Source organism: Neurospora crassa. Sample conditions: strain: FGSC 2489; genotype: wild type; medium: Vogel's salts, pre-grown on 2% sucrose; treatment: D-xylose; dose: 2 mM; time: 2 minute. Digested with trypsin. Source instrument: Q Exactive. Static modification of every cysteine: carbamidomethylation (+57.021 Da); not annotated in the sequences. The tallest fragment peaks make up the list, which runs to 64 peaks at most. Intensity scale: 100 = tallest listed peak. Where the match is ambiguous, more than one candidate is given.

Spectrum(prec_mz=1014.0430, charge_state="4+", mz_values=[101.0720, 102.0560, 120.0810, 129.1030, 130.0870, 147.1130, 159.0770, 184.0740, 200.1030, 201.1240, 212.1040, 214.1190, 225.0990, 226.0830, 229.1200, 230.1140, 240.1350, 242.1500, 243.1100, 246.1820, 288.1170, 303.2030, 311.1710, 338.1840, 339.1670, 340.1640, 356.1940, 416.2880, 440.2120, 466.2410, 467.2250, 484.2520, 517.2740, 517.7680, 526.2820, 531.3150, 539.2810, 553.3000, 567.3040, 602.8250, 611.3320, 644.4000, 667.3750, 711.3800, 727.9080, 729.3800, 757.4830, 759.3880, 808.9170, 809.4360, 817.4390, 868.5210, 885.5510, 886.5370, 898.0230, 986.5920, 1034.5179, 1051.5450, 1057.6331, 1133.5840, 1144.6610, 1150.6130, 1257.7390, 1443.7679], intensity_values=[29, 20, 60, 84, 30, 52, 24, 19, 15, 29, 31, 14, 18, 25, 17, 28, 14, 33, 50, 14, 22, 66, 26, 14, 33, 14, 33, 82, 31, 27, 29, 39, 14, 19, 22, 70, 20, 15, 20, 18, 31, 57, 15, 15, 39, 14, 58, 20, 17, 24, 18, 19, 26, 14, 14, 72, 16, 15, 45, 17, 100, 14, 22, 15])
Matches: {"QNLQKPNVEVAAQNVFNKPNGAFTGEISATQLLDLGVK": 0.99}
Mods: none | Mass error: +2.4 ppm | Share of listed intensity explained: 88% | Bond coverage: 19 of 37 | Source protein: Triosephosphate isomerase (tpi-1, Q7S2Z9) | Location: 52-89
Labelled peaks:
101.0720 a1+
102.0560 E immonium
120.0810 F immonium
129.1030 y1-H2O+
130.0870 y1-NH3+
147.1130 y1+
159.0770 internal TG
200.1030 internal AQ
201.1240 internal IS
212.1040 internal PN
214.1190 internal NV
225.0990 b2-H2O+
226.0830 b2-NH3+
229.1200 internal VE
230.1140 internal TQ
242.1500 internal LQ
243.1100 b2+
246.1820 y2+
303.2030 y3+
311.1710 internal PNV
338.1840 b3-H2O+
339.1670 b3-NH3+
340.1640 internal PNGA
356.1940 b3+
416.2880 y4+
440.2120 internal PNVE
466.2410 b4-H2O+
467.2250 b4-NH3+
484.2520 b4+
517.2740 b9-H2O++
517.7680 b9-NH3++
526.2820 b9++
531.3150 y5+
539.2810 internal PNVEV
567.3040 b10-NH3++
602.8250 b11-NH3++
611.3320 b11++
644.4000 y6+
757.4830 y7+
759.3880 b14-NH3++
808.9170 b15-NH3++
817.4390 b15++
868.5210 y8-NH3+
885.5510 y8+
986.5920 y9+
1051.5450 b9+
1057.6331 y10+
1144.6610 y11+
1150.6130 b10+
1257.7390 y12+
1443.7679 y28-NH3++